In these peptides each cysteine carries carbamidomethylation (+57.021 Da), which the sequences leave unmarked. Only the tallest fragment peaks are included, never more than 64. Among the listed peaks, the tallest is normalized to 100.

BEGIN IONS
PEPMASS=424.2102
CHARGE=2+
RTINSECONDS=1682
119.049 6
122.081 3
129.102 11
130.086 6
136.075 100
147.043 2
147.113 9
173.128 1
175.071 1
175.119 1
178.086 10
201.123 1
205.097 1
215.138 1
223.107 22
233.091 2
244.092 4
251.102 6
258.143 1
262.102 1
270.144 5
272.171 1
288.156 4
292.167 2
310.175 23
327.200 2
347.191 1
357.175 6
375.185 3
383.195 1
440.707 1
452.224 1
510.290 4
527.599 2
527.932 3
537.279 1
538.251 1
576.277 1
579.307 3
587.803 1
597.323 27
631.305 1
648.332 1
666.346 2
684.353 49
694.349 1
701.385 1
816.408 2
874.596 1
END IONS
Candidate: YSSSLYK (0.99)
Elemental formula: C39H58N8O13
Calculated mass: 846.4123 Da
Mass error: -7.6 ppm
Source protein: Zinc finger protein 684 (ZNF684, Q5T5D7)
Position in protein: 282-288
Precursor neutral mass: 846.406 Da
Residues whose order the peaks leave open: S4-L5
Labelled peaks: 129.102 -> y1-H2O, 130.086 -> y1-NH3, 136.075 -> immonium Y, 147.113 -> y1, 173.128 -> SL-CO internal, 175.071 -> SS internal, 201.123 -> SL internal, 223.107 -> a2, 233.091 -> b2-H2O, 244.092 -> SSS-H2O internal, 251.102 -> b2, 262.102 -> SSS internal, 270.144 -> SSL-H2O internal, 288.156 -> SSL internal, 292.167 -> y2-H2O, 310.175 -> y2, 375.185 -> SSSL internal, 510.290 -> y4, 538.251 -> b5, 579.307 -> y5-H2O, 597.323 -> y5, 666.346 -> y6-H2O, 684.353 -> y6

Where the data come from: The sample derives from Homo sapiens. The proteins had been digested by trypsin. Note that fragmentation was by HCD.